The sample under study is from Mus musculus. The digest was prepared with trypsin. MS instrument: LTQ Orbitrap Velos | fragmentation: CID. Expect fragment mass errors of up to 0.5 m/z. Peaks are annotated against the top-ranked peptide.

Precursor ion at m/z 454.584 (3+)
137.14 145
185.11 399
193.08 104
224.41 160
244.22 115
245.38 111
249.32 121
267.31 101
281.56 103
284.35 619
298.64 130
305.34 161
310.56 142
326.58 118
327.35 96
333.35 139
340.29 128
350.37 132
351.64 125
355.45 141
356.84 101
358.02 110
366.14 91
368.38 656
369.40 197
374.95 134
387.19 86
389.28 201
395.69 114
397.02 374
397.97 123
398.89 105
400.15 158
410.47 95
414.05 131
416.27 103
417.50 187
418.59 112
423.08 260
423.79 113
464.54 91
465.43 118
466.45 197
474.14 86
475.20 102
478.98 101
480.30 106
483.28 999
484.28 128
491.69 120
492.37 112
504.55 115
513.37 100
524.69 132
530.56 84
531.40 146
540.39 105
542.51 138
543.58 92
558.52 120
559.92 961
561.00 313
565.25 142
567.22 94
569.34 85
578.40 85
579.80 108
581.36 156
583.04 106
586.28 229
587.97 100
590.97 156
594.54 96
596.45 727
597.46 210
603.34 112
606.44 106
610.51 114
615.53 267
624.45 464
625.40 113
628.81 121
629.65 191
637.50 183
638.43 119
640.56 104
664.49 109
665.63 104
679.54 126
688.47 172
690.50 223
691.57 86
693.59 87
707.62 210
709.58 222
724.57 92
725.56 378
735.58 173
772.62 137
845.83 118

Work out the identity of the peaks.
369.40 y(3) +TLK(+8), 483.28 y(4) +N, 596.45 y(5) +L, 725.56 y(6) +E, 559.92 y(9)²⁺ +K(+8)EQ, 624.45 y(10)²⁺ +E, 244.22 b(2) +NE, 637.50 b(5) +K(+8)EQ, 465.43 y(4)-H2O, 484.28 y(4) iso1, 597.46 y(5) iso1

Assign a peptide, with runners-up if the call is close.
NEK(+8)EQELNTLK(+8) (confident, 99%)

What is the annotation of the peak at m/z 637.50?
That's b(5) at m/z 637.50, in other words the first 5 residues (NEKEQ), charge 1+.

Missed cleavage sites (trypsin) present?
No missed cleavages.